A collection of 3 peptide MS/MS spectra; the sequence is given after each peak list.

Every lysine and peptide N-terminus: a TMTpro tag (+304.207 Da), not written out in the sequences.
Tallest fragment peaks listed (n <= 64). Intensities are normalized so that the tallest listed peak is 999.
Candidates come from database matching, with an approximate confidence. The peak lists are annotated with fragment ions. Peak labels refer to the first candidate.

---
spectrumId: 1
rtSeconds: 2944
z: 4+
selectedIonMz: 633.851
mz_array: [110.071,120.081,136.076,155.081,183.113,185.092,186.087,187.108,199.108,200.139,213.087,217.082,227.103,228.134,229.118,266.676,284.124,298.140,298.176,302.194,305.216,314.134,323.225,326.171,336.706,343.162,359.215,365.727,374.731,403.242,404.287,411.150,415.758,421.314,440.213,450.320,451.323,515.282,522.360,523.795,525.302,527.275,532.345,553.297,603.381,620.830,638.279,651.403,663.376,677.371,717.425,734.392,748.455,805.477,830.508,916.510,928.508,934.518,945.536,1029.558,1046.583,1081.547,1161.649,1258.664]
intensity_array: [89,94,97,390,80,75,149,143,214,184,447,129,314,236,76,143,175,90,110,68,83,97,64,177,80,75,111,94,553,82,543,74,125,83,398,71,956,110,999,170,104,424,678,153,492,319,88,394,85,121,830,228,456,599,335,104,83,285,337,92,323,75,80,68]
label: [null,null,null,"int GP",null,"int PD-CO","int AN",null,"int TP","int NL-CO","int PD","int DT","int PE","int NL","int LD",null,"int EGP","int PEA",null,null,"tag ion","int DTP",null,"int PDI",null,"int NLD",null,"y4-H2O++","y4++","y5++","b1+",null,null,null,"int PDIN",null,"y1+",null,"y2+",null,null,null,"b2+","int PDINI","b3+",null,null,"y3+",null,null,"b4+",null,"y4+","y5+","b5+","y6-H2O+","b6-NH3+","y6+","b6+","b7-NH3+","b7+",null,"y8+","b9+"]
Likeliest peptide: VQANLDTPDINIEGPEAK
Estimated probability: 0.99
Alternatives: none in contention
Mods: only the fixed ones
Elemental formula: C98[13C]14H184N24[15N]4O37
Share of listed intensity explained: 79%
Backbone bonds with an ion: 15 of 17
From protein: AHNAK nucleoprotein (Ahnak, E9Q616)
Observed mass: 2531.375 Da

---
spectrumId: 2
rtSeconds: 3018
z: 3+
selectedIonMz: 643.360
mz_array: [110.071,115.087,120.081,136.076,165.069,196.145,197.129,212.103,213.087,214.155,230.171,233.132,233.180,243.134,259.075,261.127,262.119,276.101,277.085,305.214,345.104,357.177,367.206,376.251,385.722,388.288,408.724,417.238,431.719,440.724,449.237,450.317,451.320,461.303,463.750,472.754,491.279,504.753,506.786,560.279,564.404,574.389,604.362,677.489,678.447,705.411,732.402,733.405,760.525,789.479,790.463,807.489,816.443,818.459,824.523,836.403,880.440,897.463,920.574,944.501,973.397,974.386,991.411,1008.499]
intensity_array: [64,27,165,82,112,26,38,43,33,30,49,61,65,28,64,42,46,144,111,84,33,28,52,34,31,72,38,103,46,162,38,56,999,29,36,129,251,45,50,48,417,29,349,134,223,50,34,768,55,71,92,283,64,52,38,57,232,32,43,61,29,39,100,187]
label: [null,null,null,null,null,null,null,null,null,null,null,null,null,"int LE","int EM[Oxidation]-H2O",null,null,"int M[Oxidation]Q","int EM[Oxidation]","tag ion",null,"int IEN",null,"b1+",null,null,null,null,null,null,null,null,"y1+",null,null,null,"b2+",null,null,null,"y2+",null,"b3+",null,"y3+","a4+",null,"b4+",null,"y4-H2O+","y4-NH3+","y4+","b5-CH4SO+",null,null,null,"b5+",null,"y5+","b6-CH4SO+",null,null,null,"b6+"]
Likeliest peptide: ADLEM[Oxidation]QIENLK
Estimated probability: 0.99
Alternatives: none in contention
Mods: oxidation on M5
Elemental formula: C71[13C]14H144N16[15N]4O27S
Share of listed intensity explained: 65%
Backbone bonds with an ion: 10 of 10
Observed mass: 1927.058 Da

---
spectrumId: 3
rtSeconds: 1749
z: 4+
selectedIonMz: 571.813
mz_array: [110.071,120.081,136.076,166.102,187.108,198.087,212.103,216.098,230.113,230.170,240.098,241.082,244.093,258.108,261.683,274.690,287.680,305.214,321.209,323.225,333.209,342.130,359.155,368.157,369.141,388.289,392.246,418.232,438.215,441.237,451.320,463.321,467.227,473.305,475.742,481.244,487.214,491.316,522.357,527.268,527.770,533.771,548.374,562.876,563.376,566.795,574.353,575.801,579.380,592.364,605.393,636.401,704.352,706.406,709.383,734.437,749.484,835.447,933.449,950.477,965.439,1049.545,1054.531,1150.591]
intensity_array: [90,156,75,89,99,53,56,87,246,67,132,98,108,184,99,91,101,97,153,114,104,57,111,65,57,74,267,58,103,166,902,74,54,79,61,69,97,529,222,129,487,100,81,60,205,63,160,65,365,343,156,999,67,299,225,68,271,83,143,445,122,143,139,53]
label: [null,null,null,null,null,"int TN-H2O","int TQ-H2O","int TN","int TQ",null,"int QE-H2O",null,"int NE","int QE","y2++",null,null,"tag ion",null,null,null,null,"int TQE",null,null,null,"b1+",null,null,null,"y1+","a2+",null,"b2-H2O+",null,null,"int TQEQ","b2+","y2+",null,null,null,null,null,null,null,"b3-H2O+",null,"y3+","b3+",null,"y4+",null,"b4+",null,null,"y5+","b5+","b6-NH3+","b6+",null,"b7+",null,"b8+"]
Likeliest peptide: SVTNEDVTQEQLGGAK
Estimated probability: 0.99
Alternatives: none in contention
Mods: only the fixed ones
Elemental formula: C84[13C]14H164N22[15N]4O35
Share of listed intensity explained: 63%
Backbone bonds with an ion: 13 of 15
From protein: Propionyl-CoA carboxylase beta chain, mitochondrial (Pccb, Q99MN9)
Observed mass: 2283.223 Da

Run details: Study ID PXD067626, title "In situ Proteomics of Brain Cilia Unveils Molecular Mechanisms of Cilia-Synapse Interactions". The sample derives from Mus musculus. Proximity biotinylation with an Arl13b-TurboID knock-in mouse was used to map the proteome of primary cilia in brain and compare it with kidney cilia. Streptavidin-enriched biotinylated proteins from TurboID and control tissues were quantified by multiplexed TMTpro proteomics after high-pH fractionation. The protease here was trypsin. Fragmentation = HCD.